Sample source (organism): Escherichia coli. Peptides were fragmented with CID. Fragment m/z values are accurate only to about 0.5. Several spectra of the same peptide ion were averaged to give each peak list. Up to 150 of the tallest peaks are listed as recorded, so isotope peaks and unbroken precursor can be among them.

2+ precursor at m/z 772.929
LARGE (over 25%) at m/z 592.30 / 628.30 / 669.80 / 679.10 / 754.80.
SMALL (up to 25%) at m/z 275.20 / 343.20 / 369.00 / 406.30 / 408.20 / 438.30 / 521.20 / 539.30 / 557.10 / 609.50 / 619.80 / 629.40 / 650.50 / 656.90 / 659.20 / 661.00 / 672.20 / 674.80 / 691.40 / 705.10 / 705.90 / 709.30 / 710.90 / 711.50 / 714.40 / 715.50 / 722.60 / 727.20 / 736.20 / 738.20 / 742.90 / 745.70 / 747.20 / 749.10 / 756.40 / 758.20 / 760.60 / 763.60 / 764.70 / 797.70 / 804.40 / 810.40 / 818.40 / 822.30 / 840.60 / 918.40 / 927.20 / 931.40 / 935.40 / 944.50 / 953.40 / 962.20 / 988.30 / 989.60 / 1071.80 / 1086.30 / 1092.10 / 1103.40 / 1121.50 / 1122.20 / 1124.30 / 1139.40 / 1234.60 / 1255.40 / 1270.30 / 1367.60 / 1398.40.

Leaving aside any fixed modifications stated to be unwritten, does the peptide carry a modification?
None.

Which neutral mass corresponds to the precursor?
Applying (m/z − 1.00728) × 2 yields 1543.843 Da.

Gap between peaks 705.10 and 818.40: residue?
That is a gap of 113.30, so it matches leucine or isoleucine (L/I) (residue mass 113.08).

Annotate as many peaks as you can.
y2 at 275.20, b4-H2O at 369.00, y3 at 406.30, b6-H2O at 539.30, b6 at 557.10, y4 at 592.30, y11++ at 628.30, y12-H2O++ at 669.80, y12++ at 679.10, y5 at 705.10, y5 isotope at 705.90, b8-H2O at 709.30, b8 at 727.20, precursor-H2O++ at 763.60, y6 at 818.40, b9-H2O at 822.30, y7 at 931.40, b10-H2O at 935.40, b10 at 953.40, y8 at 988.30, b11-H2O at 1121.50, b11 at 1139.40, y11 at 1255.40

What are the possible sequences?
TSTPGLGLLLWMQK (confidence 99%)

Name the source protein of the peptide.
Thiamine-binding periplasmic protein (thiB, P31550), residues 160 to 173.